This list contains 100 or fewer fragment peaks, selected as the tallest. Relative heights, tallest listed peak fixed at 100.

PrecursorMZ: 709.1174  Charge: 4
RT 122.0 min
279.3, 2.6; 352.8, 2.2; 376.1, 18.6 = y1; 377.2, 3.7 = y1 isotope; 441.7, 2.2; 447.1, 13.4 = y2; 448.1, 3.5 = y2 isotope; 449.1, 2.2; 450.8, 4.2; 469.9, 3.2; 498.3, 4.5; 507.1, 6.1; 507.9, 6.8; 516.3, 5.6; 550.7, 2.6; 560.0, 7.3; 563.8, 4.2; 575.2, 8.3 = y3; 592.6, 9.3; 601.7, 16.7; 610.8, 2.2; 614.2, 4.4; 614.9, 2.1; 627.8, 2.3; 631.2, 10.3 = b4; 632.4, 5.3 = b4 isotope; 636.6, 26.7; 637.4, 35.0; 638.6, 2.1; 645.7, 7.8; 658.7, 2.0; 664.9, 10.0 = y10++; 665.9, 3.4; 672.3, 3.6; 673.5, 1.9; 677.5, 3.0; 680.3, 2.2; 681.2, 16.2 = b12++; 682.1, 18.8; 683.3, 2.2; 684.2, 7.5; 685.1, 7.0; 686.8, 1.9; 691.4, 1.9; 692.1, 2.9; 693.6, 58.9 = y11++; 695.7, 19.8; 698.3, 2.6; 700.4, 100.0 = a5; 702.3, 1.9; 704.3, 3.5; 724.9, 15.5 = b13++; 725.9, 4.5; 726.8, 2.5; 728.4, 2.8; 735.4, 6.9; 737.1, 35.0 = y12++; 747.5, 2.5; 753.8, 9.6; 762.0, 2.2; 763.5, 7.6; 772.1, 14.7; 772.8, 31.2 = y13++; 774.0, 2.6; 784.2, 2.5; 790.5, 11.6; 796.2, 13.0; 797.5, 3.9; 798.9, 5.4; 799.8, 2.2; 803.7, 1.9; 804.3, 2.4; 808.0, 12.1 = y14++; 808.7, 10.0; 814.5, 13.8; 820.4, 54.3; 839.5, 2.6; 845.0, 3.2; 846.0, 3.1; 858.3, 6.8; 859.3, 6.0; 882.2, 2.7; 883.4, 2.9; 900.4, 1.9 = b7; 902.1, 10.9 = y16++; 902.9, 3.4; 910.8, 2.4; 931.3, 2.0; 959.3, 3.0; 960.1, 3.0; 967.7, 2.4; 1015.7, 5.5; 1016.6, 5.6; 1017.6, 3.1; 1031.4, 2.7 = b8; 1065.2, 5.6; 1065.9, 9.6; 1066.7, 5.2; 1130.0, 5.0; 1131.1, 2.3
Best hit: (tmt)-QTTAPATMSTAASGTTMGLVEQAK(tmt) plus a sodium ion in place of a proton (+21.982 Da), site not determined, probability 90%
Neutral mass: 2832.440 Da

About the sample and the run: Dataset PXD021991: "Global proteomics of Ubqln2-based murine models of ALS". Species listed for the study: Homo sapiens and Mus musculus. Urea lysis, reduction/alkylation, methanol-chloroform precipitation, LysC/trypsin digestion, TMT10-plex labelling, basic-pH reversed-phase fractionation (12 fractions), nanoLC C18 with SPS-MS3 on an Orbitrap Fusion. Experimental condition: material: hippocampus; tmt channels: Ubqln2 knockout and wild type littermates mixed; method: TMT10-plex SPS-MS3, Orbitrap Fusion; fraction: 5. Peptides were generated by digestion with trypsin. The data were collected using CID fragmentation. Fragment masses are of low resolution, good to about 0.5 m/z.